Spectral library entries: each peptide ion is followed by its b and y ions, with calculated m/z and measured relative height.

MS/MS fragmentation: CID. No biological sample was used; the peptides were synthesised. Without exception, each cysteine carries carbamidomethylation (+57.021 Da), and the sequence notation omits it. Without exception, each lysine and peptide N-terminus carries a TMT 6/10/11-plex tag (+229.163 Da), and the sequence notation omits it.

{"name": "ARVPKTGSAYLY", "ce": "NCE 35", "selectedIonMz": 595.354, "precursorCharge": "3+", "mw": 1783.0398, "data": [[182.081,50,"y1"],[295.165,67,"y2"],[505.847,50,"b5++"],[529.266,33,"y4"],[556.377,17,"b3"],[584.882,17,"b7++"],[614.842,17,"y9++"],[628.398,67,"b8++"],[663.917,350,"b9++"],[664.377,266,"y10++"],[745.448,999,"b10++"],[801.990,366,"b11++"]]}

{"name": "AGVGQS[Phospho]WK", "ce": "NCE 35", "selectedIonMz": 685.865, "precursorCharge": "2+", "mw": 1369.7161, "data": [[301.207,110,"b1"],[358.229,120,"b2"],[376.276,300,"y1"],[429.210,90,"y4++"],[457.297,280,"b3"],[514.319,110,"b4"],[562.355,999,"y2"],[642.377,260,"b5"],[729.353,100,"y3"],[809.376,50,"b6"],[857.412,10,"y4"],[914.433,170,"y5"],[995.455,20,"b7"],[1013.502,80,"y6"],[1070.523,90,"y7"]]}

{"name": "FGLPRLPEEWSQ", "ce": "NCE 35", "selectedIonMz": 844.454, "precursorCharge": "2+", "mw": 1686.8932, "data": [[377.239,140,"b1"],[420.188,20,"y3"],[434.260,280,"b2"],[457.295,10,"b6++"],[505.821,20,"b7++"],[547.344,440,"b3"],[549.230,10,"y4"],[570.342,420,"b8++"],[627.828,20,"y10++"],[634.864,999,"b9++"],[644.397,20,"b4"],[656.338,10,"y11++"],[727.903,599,"b10++"],[771.419,919,"b11++"],[775.326,150,"y6"],[800.498,190,"b5"],[888.410,60,"y7"],[913.582,160,"b6"],[1044.511,30,"y8"],[1139.677,80,"b8"],[1141.564,699,"y9"],[1254.648,70,"y10"],[1268.720,210,"b9"],[1311.669,330,"y11"],[1454.799,110,"b10"],[1541.831,60,"b11"]]}

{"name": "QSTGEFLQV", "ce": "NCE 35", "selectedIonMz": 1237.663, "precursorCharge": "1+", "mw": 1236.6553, "data": [[358.229,20,"b1"],[445.261,50,"b2"],[546.308,70,"b3"],[603.330,50,"b4"],[732.373,460,"b5"],[879.441,589,"b6"],[880.441,40,"y8"],[992.525,779,"b7"],[1120.584,999,"b8"]]}

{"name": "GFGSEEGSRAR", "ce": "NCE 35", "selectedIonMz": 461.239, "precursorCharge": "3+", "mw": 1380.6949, "data": [[175.119,120,"y1"],[245.148,10,"y4++"],[246.156,110,"y2"],[273.659,899,"y5++"],[287.192,30,"b1"],[338.180,999,"y6++"],[402.257,20,"y3"],[402.702,70,"y7++"],[434.260,130,"b2"],[446.218,330,"y8++"],[474.728,40,"y9++"],[489.289,20,"y4"],[491.282,220,"b3"],[546.311,90,"y5"],[548.263,80,"y10++"],[568.780,300,"b9++"],[578.314,300,"b4"],[604.299,290,"b10++"],[675.353,50,"y6"],[707.356,689,"b5"],[836.399,260,"b6"]]}

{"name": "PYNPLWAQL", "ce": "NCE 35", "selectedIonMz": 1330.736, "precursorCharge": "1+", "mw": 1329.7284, "data": [[490.286,241,"b2"],[604.329,999,"b3"],[701.382,276,"b4"],[727.414,103,"y6"],[814.466,964,"b5"],[841.457,34,"y7"],[1000.545,964,"b6"],[1071.583,792,"b7"],[1199.641,379,"b8"]]}

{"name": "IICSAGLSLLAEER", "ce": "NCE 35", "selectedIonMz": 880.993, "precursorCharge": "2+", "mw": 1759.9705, "data": [[304.162,220,"y2"],[343.254,509,"b1"],[433.204,30,"y3"],[456.338,330,"b2"],[504.241,100,"y4"],[529.796,10,"y10++"],[573.312,10,"y11++"],[616.369,240,"b3"],[617.325,180,"y5"],[653.327,20,"y12++"],[703.401,230,"b4"],[709.869,20,"y13++"],[730.409,120,"y6"],[774.438,300,"b5"],[817.441,330,"y7"],[831.460,440,"b6"],[930.525,100,"y8"],[944.544,310,"b7"],[987.547,430,"y9"],[1031.576,250,"b8"],[1058.584,290,"y10"],[1144.660,160,"b9"],[1145.616,509,"y11"],[1257.744,270,"b10"],[1305.647,749,"y12"],[1328.781,160,"b11"],[1418.731,999,"y13"],[1457.823,270,"b12"],[1586.866,170,"b13"]]}

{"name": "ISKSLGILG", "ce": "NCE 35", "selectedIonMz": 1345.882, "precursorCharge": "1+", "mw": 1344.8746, "data": [[787.544,240,"b3"],[874.576,250,"b4"],[916.603,60,"y7"],[987.660,310,"b5"],[1003.635,250,"y8"],[1044.682,779,"b6"],[1157.766,999,"b7"],[1270.850,749,"b8"]]}

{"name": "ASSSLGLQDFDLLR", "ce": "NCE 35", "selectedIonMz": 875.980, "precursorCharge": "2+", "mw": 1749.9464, "data": [[288.203,20,"y2"],[301.207,90,"b1"],[388.239,80,"b2"],[401.287,579,"y3"],[475.271,110,"b3"],[516.314,50,"y4"],[562.303,240,"b4"],[663.382,999,"y5"],[675.387,270,"b5"],[732.409,320,"b6"],[778.409,100,"y6"],[845.493,300,"b7"],[906.468,80,"y7"],[973.552,200,"b8"],[1019.552,80,"y8"],[1076.573,350,"y9"],[1088.578,949,"b9"],[1189.658,120,"y10"],[1235.647,60,"b10"],[1276.690,110,"y11"],[1350.674,529,"b11"],[1363.722,100,"y12"],[1450.754,190,"y13"],[1463.758,90,"b12"],[1576.842,110,"b13"]]}

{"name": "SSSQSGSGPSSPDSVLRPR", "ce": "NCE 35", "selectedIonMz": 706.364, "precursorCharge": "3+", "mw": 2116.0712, "data": [[271.182,20,"y4++"],[272.172,110,"y2"],[317.202,30,"b1"],[320.716,10,"y5++"],[364.232,999,"y6++"],[404.234,30,"b2"],[421.746,10,"y7++"],[428.273,20,"y3"],[470.272,130,"y8++"],[491.266,50,"b3"],[513.788,50,"y9++"],[541.357,60,"y4"],[557.304,20,"y10++"],[605.831,120,"y11++"],[619.325,140,"b4"],[634.341,130,"y12++"],[640.425,20,"y5"],[677.857,80,"y13++"],[727.457,90,"y6"],[749.884,60,"y15++"],[763.378,90,"b6"],[813.913,40,"y16++"],[842.484,20,"y7"],[850.410,170,"b7"],[857.429,60,"y17++"],[900.945,100,"y18++"],[907.432,240,"b8"],[923.461,240,"b17++"],[939.537,110,"y8"],[971.987,90,"b18++"],[1026.569,20,"y9"],[1091.517,30,"b10"],[1113.601,10,"y10"],[1178.549,70,"b11"],[1390.628,250,"b13"]]}

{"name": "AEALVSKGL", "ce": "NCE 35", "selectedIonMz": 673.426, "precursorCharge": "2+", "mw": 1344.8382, "data": [[301.207,240,"b1"],[430.250,699,"b2"],[501.287,629,"b3"],[546.381,250,"y3"],[579.368,799,"b7++"],[607.879,649,"b8++"],[614.371,859,"b4"],[633.413,999,"y4"],[713.440,719,"b5"],[732.482,699,"y5"],[800.472,210,"b6"],[845.566,470,"y6"],[916.603,659,"y7"],[1045.646,360,"y8"]]}

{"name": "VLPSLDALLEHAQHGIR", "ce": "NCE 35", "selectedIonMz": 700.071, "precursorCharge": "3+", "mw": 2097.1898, "data": [[288.203,21,"y2"],[305.675,43,"y5++"],[329.239,170,"b1"],[341.193,21,"y6++"],[345.224,170,"y3"],[409.723,361,"y7++"],[442.323,468,"b2"],[474.244,212,"y8++"],[482.283,319,"y4"],[530.786,893,"y9++"],[539.375,43,"b3"],[587.328,510,"y10++"],[610.342,425,"y5"],[622.847,701,"y11++"],[626.407,298,"b4"],[680.360,340,"y12++"],[681.379,999,"y6"],[709.416,170,"b11++"],[736.902,149,"y13++"],[739.492,64,"b5"],[744.935,510,"b12++"],[780.418,43,"y14++"],[808.964,382,"b13++"],[818.438,701,"y7"],[828.944,234,"y15++"],[854.518,638,"b6"],[877.494,170,"b14++"],[885.487,212,"y16++"],[906.004,64,"b15++"],[925.556,574,"b7"],[947.481,531,"y8"],[962.546,468,"b16++"],[1038.640,298,"b8"],[1060.565,914,"y9"],[1151.724,128,"b9"],[1173.649,85,"y10"],[1244.686,43,"y11"],[1280.766,234,"b10"]]}

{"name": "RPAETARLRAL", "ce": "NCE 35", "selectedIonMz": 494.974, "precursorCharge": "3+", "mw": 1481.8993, "data": [[342.206,61,"b4++"],[386.271,91,"b1"],[392.729,61,"b5++"],[400.759,999,"y7++"],[428.248,696,"b6++"],[465.280,61,"y8++"],[472.324,91,"y4"],[483.324,545,"b2"],[506.298,30,"b7++"],[549.325,242,"y10++"],[554.361,91,"b3"],[676.410,30,"b10++"],[683.404,333,"b4"]]}